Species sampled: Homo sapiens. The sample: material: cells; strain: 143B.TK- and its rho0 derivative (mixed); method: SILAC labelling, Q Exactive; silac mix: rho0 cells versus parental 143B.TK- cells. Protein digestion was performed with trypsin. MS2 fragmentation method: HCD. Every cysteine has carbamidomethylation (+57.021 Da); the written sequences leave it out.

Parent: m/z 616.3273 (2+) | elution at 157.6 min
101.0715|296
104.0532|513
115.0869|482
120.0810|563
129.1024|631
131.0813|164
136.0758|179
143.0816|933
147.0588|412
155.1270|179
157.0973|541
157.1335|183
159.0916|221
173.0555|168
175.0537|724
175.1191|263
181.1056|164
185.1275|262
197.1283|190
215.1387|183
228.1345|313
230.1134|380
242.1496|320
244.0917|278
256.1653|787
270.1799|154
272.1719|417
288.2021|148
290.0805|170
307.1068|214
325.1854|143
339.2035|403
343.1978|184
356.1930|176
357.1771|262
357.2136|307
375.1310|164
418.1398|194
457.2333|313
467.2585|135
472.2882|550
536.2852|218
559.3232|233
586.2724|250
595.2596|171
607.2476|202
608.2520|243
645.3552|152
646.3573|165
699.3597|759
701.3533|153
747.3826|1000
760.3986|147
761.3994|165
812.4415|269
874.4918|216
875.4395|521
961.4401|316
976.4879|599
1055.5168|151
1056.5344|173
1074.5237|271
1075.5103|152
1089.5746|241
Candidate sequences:
  (carb)-VLTQMGSPSIR | 99%
Modified residues: carbamylation on the N-terminus; Theoretical neutral mass: 1230.6391 Da; Precursor mass error: +0.8 ppm; Protein: Mothers against decapentaplegic homolog 3 (SMAD3, P84022); Position in protein: 410-420; Taxon: Homo sapiens
Fragment assignments: 175.1191 [y1]; 288.2021 [y2]; 472.2882 [y4]; 559.3232 [y5]; 747.3826 [y7]; 875.4395 [y8]; 976.4879 [y9]; 1089.5746 [y10]; 143.0816 [b1]; 256.1653 [b2]; 357.2136 [b3]; 536.2852 [y10-H2O++]; 339.2035 [b3-H2O]; 467.2585 [b4-H2O]; 115.0869 [a1]; 325.1854 [LTQ-H2O internal]; 343.1978 [LTQ internal]; 101.0715 [Imm-Q]; 104.0532 [Imm-M]